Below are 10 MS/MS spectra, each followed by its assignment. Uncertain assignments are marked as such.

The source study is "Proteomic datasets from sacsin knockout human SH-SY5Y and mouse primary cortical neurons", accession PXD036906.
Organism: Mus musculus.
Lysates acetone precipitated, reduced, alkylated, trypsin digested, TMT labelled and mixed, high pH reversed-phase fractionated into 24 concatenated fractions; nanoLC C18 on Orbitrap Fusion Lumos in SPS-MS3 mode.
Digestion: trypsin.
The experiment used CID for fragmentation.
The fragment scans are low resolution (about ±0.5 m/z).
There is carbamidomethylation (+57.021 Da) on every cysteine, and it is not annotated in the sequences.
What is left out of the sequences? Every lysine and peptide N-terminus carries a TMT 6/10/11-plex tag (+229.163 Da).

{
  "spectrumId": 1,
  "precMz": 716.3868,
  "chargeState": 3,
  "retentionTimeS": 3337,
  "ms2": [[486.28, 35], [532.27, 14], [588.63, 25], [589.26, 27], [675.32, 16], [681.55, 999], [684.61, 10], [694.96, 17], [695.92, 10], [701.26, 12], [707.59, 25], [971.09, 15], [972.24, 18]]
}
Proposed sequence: none found

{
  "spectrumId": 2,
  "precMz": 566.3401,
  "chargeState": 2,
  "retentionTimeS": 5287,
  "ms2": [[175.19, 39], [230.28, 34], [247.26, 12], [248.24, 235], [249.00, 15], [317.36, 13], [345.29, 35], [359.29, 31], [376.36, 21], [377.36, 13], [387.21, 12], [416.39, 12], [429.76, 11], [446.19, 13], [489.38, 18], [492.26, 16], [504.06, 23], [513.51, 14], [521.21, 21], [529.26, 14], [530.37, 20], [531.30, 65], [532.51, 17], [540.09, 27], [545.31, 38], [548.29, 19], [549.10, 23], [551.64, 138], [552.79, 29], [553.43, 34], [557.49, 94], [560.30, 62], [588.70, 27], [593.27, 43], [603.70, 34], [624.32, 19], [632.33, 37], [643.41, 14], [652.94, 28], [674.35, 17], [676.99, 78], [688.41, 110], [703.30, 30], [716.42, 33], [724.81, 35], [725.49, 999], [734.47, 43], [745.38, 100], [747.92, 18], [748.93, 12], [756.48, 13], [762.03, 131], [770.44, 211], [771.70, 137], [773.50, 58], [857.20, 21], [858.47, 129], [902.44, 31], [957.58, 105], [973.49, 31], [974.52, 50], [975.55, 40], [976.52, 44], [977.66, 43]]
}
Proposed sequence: ESWILVR
Assignment confidence: more likely than not, 65%
Fragment annotation:
mz,ion
858.47,b5+
957.58,b6+
745.38,b4+
557.49,precursor-H2O++
773.50,y6+
175.19,y1+
632.33,b3+
359.29,b1+

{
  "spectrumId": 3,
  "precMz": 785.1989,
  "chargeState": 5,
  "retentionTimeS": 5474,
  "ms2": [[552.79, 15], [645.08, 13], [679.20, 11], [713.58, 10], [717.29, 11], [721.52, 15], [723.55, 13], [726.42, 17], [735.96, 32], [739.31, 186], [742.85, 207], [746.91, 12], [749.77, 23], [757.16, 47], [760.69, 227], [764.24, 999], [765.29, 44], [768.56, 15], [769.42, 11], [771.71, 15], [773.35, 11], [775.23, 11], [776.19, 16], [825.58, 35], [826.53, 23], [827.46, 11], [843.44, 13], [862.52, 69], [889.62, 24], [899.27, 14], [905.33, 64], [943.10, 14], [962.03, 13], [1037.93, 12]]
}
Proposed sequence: no confident match

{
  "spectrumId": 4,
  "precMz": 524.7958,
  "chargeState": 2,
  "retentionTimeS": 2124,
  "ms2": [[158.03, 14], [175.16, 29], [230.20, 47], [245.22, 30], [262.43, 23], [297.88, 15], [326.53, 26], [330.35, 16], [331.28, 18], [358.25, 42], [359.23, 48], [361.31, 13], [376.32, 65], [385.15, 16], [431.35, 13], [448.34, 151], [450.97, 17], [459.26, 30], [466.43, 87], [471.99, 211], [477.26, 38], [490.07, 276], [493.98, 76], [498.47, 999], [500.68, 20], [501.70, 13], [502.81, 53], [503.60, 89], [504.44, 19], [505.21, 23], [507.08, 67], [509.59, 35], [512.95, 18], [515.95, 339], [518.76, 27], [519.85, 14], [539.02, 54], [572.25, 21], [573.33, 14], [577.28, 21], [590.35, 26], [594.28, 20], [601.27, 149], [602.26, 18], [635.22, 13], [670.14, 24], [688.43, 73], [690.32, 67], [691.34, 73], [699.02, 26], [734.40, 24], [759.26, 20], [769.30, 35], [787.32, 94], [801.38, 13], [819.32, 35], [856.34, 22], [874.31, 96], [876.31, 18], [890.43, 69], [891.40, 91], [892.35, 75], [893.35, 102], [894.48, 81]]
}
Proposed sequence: ELESVSR
Assignment confidence: highly likely, 90%
Fragment annotation:
mz,ion
515.95,precursor-H2O++
471.99,b2+
448.34,y4+
601.27,b3+
874.31,b6+
787.32,b5+
688.43,b4+
690.32,y6+
359.23,b1+
769.30,b5-H2O+
175.16,y1+
856.34,b6-H2O+
577.28,y5+
602.26,b3+ 13C

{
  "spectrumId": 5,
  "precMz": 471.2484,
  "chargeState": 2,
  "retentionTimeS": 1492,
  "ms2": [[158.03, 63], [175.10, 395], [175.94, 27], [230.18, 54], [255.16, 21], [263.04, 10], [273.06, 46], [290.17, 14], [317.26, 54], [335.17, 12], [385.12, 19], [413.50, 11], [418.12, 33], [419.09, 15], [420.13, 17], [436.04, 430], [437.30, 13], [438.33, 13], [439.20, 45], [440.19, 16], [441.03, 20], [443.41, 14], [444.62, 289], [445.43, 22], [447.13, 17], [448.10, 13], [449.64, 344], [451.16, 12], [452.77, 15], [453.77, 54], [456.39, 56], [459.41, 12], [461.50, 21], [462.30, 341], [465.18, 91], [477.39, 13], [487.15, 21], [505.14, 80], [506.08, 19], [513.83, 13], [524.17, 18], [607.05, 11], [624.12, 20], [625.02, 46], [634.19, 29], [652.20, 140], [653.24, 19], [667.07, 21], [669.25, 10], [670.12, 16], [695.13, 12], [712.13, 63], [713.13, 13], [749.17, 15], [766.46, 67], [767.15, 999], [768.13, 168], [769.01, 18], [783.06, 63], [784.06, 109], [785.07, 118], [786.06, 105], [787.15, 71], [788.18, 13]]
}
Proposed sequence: no confident match

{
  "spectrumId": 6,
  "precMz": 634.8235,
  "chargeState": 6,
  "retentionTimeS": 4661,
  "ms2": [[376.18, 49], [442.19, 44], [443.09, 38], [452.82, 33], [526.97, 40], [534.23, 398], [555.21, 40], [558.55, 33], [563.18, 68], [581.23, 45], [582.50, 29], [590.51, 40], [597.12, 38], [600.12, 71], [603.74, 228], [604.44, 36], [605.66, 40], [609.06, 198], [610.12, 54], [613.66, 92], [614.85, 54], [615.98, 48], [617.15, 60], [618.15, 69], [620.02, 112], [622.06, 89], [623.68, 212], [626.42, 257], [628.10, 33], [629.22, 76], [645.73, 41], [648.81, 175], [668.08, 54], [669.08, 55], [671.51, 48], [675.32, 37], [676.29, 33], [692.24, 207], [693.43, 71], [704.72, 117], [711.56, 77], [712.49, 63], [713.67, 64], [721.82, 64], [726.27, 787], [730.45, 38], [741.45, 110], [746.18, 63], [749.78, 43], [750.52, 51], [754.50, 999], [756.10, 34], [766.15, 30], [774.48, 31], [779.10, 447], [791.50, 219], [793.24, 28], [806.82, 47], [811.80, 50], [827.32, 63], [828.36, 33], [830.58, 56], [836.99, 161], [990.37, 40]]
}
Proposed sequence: unidentified

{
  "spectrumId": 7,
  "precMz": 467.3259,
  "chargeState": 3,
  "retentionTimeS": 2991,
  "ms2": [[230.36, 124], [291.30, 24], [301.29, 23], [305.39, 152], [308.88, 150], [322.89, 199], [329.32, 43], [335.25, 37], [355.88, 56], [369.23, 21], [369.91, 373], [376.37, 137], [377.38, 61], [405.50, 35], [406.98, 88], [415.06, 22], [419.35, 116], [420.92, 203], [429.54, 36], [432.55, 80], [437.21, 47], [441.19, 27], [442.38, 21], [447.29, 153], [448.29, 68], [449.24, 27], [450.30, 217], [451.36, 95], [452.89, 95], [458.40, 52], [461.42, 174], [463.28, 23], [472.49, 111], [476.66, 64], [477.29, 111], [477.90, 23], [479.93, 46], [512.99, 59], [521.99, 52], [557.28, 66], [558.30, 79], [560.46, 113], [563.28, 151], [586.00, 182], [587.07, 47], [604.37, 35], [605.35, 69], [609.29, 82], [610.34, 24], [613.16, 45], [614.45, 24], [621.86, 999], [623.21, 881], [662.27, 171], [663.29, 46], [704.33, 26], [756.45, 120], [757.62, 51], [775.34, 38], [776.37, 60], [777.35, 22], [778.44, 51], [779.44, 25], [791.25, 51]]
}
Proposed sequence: GKPVLAK
Assignment confidence: about even, 60%
Fragment annotation:
mz,ion
420.92,b4++
322.89,b2++
461.42,precursor-H2O+++
447.29,y2+
376.37,y1+
756.45,y5+
560.46,y3+
477.29,b5++
757.62,y5+ 13C

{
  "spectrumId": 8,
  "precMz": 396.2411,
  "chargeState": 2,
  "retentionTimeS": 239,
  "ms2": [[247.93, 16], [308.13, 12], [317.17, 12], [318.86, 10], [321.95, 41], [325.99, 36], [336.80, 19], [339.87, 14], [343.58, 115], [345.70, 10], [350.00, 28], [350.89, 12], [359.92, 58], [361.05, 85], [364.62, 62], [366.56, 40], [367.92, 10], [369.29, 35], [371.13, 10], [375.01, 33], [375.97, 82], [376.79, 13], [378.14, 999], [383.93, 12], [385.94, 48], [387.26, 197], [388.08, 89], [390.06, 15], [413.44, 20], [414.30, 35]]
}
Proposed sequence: unassigned

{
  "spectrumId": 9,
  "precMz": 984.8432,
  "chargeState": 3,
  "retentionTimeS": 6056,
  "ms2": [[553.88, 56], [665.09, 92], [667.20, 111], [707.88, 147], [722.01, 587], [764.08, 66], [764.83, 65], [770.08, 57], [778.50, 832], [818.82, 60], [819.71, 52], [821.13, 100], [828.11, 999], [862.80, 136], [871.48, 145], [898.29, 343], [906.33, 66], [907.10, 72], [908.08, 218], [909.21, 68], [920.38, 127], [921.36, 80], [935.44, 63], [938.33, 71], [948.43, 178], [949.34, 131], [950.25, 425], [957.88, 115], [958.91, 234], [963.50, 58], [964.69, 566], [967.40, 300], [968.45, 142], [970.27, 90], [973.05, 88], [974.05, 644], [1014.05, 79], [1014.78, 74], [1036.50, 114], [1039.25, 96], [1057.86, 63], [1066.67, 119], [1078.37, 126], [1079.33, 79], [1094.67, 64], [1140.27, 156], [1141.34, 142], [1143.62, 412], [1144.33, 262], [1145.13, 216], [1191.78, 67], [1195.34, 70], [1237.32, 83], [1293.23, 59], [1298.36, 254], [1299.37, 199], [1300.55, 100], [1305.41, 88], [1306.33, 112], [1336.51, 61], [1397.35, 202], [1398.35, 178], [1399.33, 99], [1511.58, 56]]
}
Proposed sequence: no peptide assigned

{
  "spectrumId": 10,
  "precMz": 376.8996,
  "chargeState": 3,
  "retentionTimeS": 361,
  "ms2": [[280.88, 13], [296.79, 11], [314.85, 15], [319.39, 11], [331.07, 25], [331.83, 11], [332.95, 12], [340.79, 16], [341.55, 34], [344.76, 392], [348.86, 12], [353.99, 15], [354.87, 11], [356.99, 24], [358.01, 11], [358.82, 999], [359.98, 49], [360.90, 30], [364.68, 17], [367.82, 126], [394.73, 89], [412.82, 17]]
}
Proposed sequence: unknown